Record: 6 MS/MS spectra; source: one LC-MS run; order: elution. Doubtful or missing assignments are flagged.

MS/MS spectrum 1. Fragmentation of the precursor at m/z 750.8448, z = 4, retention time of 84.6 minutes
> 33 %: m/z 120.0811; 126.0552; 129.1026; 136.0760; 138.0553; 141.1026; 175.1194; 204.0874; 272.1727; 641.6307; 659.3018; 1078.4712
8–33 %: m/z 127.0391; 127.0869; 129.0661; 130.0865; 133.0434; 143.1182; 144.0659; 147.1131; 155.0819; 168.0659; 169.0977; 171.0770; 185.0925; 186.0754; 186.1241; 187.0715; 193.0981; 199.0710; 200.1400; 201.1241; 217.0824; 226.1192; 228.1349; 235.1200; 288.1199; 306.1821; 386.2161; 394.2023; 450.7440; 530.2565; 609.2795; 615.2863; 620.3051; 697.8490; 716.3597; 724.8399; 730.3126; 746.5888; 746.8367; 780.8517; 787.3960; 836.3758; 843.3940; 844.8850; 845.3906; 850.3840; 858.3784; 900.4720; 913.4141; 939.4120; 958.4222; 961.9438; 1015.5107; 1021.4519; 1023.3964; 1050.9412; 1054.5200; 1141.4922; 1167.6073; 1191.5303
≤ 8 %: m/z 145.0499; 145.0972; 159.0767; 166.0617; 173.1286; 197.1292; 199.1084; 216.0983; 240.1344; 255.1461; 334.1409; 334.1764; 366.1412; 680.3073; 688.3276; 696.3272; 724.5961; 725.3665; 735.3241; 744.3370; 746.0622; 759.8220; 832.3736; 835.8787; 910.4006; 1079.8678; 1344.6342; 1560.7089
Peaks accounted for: 175.1194 y1+ +R; 272.1727 y2+ +P; 530.2565 y4+ +EE; 659.3018 y5+ +E; 787.3960 y6+ +K; 394.2023 y6++; 450.7440 y7++ +L; 1015.5107 y8+ +D; 1344.6342 y11+ +AEE; 1560.7089 y13+ +SE; 780.8517 y13++; 844.8850 y14++ +Q; 913.4141 y15++ +H; 609.2795 y15+++; 961.9438 y16++ +P; 641.6307 y16+++; 1141.4922 y19++ +EDD; 186.1241 b1+ +[Carbamidomethyl]-K; 620.3051 b5+; 1078.4712 b9+; 1050.9412 b18++; 910.4006 b23+++; 255.1461 y2-NH3+; 835.8787 y14-H2O++; 836.3758 y14-NH3++; 746.5888 precursor-NH3++++; 288.1199 int TDA; 334.1409 int DAF; 120.0811 imm(F); 746.8367 precursor-NH3++++ isotope; 845.3906 y14++ isotope
Candidate sequences:
1. [Carbamidomethyl]-KTDAFVEDDPHQSEAEEDLKEEEPR (tentative)
2. K[Carbamidomethyl]TDAFVEDDPHQSEAEEDLKEEEPR (speculative)
3. KTD[Carbamidomethyl]AFVEDDPHQSEAEEDLKEEEPR (speculative)
Localization is not certain.

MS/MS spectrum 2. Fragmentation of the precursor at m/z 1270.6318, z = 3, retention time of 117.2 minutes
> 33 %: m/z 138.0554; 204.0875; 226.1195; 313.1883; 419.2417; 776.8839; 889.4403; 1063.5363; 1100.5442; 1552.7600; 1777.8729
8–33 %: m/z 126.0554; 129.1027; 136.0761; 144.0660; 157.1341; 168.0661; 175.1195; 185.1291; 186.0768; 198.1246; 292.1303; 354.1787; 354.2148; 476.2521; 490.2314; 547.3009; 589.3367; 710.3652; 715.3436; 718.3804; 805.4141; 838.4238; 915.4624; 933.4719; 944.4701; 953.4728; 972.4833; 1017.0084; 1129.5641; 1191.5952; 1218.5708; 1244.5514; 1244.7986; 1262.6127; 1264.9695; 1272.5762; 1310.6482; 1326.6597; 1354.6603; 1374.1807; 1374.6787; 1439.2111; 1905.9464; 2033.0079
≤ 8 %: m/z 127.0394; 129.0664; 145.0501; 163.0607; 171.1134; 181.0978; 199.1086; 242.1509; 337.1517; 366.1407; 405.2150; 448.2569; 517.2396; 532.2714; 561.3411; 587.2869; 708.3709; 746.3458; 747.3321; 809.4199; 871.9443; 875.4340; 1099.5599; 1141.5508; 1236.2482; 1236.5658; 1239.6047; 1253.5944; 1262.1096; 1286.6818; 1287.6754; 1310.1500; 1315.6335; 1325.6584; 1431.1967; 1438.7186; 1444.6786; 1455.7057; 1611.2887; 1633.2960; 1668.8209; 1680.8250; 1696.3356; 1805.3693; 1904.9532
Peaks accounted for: 175.1195 y1+ +R; 419.2417 y3+ +PF; 547.3009 y4+ +Q; 710.3652 y5+ +Y; 838.4238 y6+ +Q; 1063.5363 y8+ +PQ; 532.2714 y8++; 1191.5952 y9+ +Q; 1354.6603 y10+ +Y; 1455.7057 y11+ +T; 1552.7600 y12+ +P; 776.8839 y12++; 1680.8250 y13+ +Q; 1777.8729 y14+ +P; 889.4403 y14++; 1905.9464 y15+ +Q; 953.4728 y15++; 1262.6127 y20++; 1326.6597 y21++ +K; 1439.2111 y23++ +PQ; 1611.2887 y26++ +ESQ; 185.1291 b2+ +AL; 313.1883 b3+ +Q; 476.2521 b4+ +Y; 589.3367 b5+ +I; 718.3804 b6+ +E; 805.4141 b7+ +S; 933.4719 b8+ +Q; 1286.6818 b11+ +PQK; 1904.9532 b16+; 2033.0079 b17+ +Q; 1017.0084 b17++; 1129.5641 b19++ +PQ; 1310.1500 b22++ +PTY; 1374.1807 b23++ +Q; 1696.3356 b28++; 1253.5944 y20-H2O++; 915.4624 b8-H2O+; 1141.5508 b10-NH3+; 944.4701 b16-NH3++; 157.1341 a2+; 448.2569 a4+; 561.3411 a5+; 171.1134 int PT-CO; 181.0978 int PT-H2O; 198.1246 int QP-CO; 199.1086 int PT; 226.1195 int QP; 242.1509 int LQ; 292.1303 int QY; 354.1787 int QPQ; 354.2148 int PQK; 405.2150 int LQY; 490.2314 int TYQP; 517.2396 int YQPQ; 587.2869 int PQPTY; 708.3709 int PQKPQQ[Deamidated]; 715.3436 int PQPTYQ; 747.3321 int PQQ[Deamidated]TYQ; 136.0761 imm(Y); 1287.6754 b11+ isotope; 1310.6482 b22++ isotope; 1374.6787 b23++ isotope
Candidate sequences:
1. ALQYIESQPQKPQQ[Deamidated]TYQPQPTYQPQQYQPFR (tentative)
2. ALQYIESQPQKPQ[Deamidated]QTYQPQPTYQPQQYQPFR (tentative)
Localization is not certain.
Protein match: Putative cuticle protein (BmorCPR32, C0H6M4)

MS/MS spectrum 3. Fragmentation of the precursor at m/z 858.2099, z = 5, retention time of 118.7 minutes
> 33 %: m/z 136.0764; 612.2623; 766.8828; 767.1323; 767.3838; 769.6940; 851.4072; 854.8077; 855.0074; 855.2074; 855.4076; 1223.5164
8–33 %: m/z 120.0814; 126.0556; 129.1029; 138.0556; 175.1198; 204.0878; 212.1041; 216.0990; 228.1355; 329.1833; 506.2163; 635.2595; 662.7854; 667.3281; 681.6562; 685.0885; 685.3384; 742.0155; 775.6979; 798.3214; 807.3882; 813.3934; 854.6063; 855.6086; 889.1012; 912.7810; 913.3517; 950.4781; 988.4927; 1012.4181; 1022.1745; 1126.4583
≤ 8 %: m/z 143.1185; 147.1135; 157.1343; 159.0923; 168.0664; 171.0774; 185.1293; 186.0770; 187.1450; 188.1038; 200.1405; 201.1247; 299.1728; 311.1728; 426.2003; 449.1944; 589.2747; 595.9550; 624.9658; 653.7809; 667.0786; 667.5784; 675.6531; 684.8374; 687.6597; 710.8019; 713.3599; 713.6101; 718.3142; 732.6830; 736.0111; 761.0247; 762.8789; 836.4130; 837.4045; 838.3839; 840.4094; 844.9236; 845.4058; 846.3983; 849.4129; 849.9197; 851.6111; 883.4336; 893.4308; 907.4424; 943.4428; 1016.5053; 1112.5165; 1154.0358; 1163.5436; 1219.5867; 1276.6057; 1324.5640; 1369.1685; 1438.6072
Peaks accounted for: 175.1198 y1+ +R; 449.1944 y4+ +GGC[Carbamidomethyl]; 506.2163 y5+ +G; 635.2595 y6+ +E; 798.3214 y7+ +Y; 913.3517 y8+ +D; 1012.4181 y9+ +V; 1126.4583 y10+ +N; 1223.5164 y11+ +P; 612.2623 y11++; 1324.5640 y12+ +T; 662.7854 y12++; 1438.6072 y13+ +N; 589.2747 b4+; 718.3142 b5+ +E; 767.3838 b12++; 893.4308 b14++ +HD; 595.9550 b14+++; 624.9658 b15+++ +S; 687.6597 b17+++ +ST; 1112.5165 b18++ +Y; 742.0155 b18+++; 775.6979 b19+++ +T; 1219.5867 b20++ +I; 813.3934 b20+++; 1276.6057 b21++ +N; 851.4072 b21+++; 889.1012 b22+++ +L; 912.7810 b23+++ +A; 950.4781 b24+++ +L; 988.4927 b25+++ +N; 1022.1745 b26+++ +T; 653.7809 y12-H2O++; 710.8019 y13-H2O++; 1154.0358 b19-H2O++; 854.6063 precursor-H2O^5; 854.8077 precursor-NH3^5; 157.1343 int LA-CO; 185.1293 int LA; 188.1038 int NT-CO; 200.1405 int IN-CO; 201.1247 int SL; 212.1041 int PN; 216.0990 int NT; 228.1355 int IN; 299.1728 int NLA; 311.1728 int PNV; 329.1833 int TIN; 426.2003 int PNVD; 136.0764 imm(Y); 855.0074 precursor-NH3^5 isotope; 855.2074 precursor-NH3^5 2nd isotope; 855.4076 precursor-NH3^5 3rd isotope
Candidate sequences:
1. [Carbamidomethyl]-YRPDEQPSLRPHHDSSTYTINLALNTPNVDYEGGGC[Carbamidomethyl]R (fair)

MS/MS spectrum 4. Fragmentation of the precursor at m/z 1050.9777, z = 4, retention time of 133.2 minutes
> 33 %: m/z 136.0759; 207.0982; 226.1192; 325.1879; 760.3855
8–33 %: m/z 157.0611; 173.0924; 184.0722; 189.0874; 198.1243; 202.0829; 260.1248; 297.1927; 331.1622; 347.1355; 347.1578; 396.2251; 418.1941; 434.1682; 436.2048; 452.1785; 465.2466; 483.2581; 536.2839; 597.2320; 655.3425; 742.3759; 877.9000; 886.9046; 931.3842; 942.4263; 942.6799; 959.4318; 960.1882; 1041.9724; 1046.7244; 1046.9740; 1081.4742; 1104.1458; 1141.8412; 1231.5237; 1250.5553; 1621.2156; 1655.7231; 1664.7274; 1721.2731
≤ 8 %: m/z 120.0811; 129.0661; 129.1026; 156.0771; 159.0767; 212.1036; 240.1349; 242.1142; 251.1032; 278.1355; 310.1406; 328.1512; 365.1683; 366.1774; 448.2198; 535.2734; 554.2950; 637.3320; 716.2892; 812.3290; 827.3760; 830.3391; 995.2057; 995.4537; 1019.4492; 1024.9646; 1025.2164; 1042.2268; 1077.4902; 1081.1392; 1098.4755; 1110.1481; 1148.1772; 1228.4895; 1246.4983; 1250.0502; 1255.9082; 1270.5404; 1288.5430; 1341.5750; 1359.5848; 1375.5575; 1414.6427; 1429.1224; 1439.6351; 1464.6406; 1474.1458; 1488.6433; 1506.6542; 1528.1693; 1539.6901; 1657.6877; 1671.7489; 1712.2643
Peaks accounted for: 207.0982 y2+ +TS; 278.1355 y3+ +A; 365.1683 y4+ +S; 436.2048 y5+ +A; 535.2734 y6+ +V; 760.3855 y8+ +PQ; 202.0829 b2+ +[Carbamidomethyl]-GS; 452.1785 b4+ +YS; 716.2892 b6+ +YT; 830.3391 b7+ +N; 931.3842 b8+ +T; 1231.5237 b11+ +DGK; 1671.7489 b15+; 886.9046 b16++ +T; 1041.9724 b18++ +YF; 1077.4902 b19++ +A; 1250.0502 b22++ +DET; 1528.1693 b27++; 1621.2156 b29++ +GE; 1081.1392 b29+++; 1664.7274 b30++ +S; 1110.1481 b30+++; 1721.2731 b31++ +I; 1255.9082 b34+++ +PQV; 189.0874 y2-H2O+; 260.1248 y3-H2O+; 347.1578 y4-H2O+; 418.1941 y5-H2O+; 742.3759 y8-H2O+; 184.0722 b2-H2O+; 347.1355 b3-H2O+; 434.1682 b4-H2O+; 597.2320 b5-H2O+; 812.3290 b7-H2O+; 827.3760 b15-H2O++; 877.9000 b16-H2O++; 959.4318 b17-H2O++; 1655.7231 b30-H2O++; 1712.2643 b31-H2O++; 1046.7244 precursor-NH3++++; 159.0767 int TG; 173.0924 int AT; 198.1243 int PQ-CO; 226.1192 int PQ; 251.1032 int SY; 310.1406 int PET-H2O; 325.1879 int PQV; 328.1512 int PET; 331.1622 int ASAT; 396.2251 int PQVA; 483.2581 int PQVAS; 554.2950 int PQVASA; 120.0811 imm(F); 136.0759 imm(Y); 1046.9740 precursor-NH3++++ isotope; 1081.4742 b29+++ isotope; 1250.5553 b22++ isotope
Candidate sequences:
1. [Carbamidomethyl]-GSYSYTNTDGKPETITYFADETGYHAQGESIPQVASATS (tentative)

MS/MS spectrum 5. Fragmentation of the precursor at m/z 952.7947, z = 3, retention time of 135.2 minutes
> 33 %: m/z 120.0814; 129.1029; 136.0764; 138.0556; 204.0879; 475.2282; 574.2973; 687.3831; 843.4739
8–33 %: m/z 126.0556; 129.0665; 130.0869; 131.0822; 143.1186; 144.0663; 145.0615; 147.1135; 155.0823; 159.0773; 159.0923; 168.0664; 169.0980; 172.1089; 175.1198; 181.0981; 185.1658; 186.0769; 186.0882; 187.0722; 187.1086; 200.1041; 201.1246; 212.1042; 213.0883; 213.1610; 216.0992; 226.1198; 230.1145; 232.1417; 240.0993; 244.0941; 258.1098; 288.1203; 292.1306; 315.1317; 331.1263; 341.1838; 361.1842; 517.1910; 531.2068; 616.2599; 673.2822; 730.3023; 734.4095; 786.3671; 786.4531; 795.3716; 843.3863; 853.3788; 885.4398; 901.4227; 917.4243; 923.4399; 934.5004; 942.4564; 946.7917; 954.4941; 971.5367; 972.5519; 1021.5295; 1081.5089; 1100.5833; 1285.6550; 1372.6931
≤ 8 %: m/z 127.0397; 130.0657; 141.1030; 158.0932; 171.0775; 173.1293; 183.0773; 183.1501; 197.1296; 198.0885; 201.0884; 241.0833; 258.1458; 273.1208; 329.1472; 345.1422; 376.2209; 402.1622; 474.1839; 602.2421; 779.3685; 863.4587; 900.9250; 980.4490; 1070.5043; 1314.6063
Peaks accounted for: 147.1135 y1+ +K; 376.2209 y4+ +SAA; 734.4095 y8+; 863.4587 y9+ +Q[Deamidated]; 1021.5295 y11+ +SA; 200.1041 b2+ +QA; 329.1472 b3+ +E; 786.3671 b7+; 129.1029 y1-H2O+; 130.0869 y1-NH3+; 201.1246 y2-NH3+; 183.0773 b2-NH3+; 853.3788 b15-NH3++; 172.1089 a2+; 946.7917 precursor-H2O+++
Candidate sequences:
1. QAEQELSDAHEQLNELSAQ[Deamidated]SASLSAAK (fair)

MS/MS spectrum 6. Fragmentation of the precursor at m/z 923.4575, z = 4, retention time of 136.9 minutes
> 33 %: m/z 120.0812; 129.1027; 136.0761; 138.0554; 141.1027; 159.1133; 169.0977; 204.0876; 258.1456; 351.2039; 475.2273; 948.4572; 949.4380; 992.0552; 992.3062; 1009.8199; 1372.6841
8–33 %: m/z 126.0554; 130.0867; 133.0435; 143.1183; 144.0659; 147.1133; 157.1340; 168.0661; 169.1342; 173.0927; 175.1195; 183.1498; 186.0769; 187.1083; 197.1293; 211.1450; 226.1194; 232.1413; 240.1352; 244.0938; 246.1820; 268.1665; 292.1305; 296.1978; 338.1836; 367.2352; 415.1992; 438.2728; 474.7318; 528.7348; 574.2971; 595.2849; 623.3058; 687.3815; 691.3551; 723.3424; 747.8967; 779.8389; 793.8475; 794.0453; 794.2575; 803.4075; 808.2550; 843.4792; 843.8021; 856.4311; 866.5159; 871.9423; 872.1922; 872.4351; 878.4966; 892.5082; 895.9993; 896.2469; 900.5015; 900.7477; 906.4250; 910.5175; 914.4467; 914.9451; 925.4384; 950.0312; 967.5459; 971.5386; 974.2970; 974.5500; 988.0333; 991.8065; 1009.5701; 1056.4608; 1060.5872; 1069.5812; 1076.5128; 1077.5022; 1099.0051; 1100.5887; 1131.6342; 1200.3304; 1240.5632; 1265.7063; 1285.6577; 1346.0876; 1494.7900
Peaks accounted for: 175.1195 y1+ +R; 338.1836 y2+ +Y; 595.2849 y4+ +QE; 723.3424 y5+ +Q; 948.4572 y7+ +PQ; 474.7318 y7++; 1077.5022 y8+ +Q[Deamidated]; 1240.5632 y9+ +Y; 1099.0051 y17++; 187.1083 b2+ +VS; 1009.5701 b9+; 691.3551 b12++ +EDQ; 1494.7900 b13+ +L; 747.8967 b13++; 169.0977 b2-H2O+; 159.1133 a2+; 120.0812 imm(F); 136.0761 imm(Y)
Candidate sequences:
1. VSLKPEQQVEDQLPLEQNFNNYQ[Deamidated]PQQQEYR (tentative)
2. VSLKPEQQVEDQLPLEQNFNNYQPQ[Deamidated]QQEYR (speculative)
3. VSLKPEQQVEDQLPLEQN[Deamidated]FNNYQPQQQEYR (speculative)
4. VSLKPEQQVEDQLPLEQNFN[Deamidated]NYQPQQQEYR (speculative)
Localization is not certain.

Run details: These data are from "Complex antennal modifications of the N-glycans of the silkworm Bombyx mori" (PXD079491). Sample origin: Bombyx mori. The study characterises the N-glycome and N-glycoproteome of the silkworm Bombyx mori larvae and pupae, including virus-susceptible and virus-resistant strains, and finds glucuronylated and phosphorylcholine-modified glycans. The deposited run is a HILIC-enriched tryptic glycopeptide sample used to identify which proteins carry these glycans. Conditions of this sample: extract: HILIC glycopeptide enrichment, trypsin in-solution digest. Digestion: trypsin. Acquisition: HCD on Q Exactive HF.